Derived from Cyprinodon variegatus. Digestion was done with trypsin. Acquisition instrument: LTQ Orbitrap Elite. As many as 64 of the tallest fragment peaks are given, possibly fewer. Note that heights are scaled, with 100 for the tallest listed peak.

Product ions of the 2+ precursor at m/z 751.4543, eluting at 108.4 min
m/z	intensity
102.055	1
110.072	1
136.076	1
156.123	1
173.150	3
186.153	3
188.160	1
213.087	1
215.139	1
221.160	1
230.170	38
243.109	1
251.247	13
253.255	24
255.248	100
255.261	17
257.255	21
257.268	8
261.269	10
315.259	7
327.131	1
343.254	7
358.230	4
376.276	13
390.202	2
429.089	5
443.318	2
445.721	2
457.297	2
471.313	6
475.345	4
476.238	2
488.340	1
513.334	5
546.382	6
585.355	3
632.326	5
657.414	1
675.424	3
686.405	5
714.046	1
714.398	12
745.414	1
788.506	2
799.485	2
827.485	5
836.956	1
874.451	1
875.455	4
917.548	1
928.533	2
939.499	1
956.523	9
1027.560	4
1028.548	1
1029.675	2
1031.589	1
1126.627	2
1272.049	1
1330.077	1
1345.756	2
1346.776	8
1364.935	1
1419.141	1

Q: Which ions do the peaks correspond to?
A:
* 376.276 = y1
* 475.345 = y2
* 546.382 = y3
* 675.424 = y4
* 788.506 = y5
* 917.548 = y6
* 1031.589 = y7
* 343.254 = b1
* 471.313 = b2
* 585.355 = b3
* 714.398 = b4
* 827.485 = b5
* 956.523 = b6
* 1027.560 = b7
* 1126.627 = b8
* 657.414 = y4-H2O
* 939.499 = b6-NH3
* 315.259 = a1
* 443.318 = a2
* 686.405 = a4
* 799.485 = a5
* 928.533 = a6
* 102.055 = E immonium
* 230.170 = tag ion

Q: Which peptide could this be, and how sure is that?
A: {"[TMT6plex]-LQNEIEAVK[TMT6plex]": "99%"}

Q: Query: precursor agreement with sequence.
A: The error is +1.5 ppm relative to the theoretical m/z of 751.4531.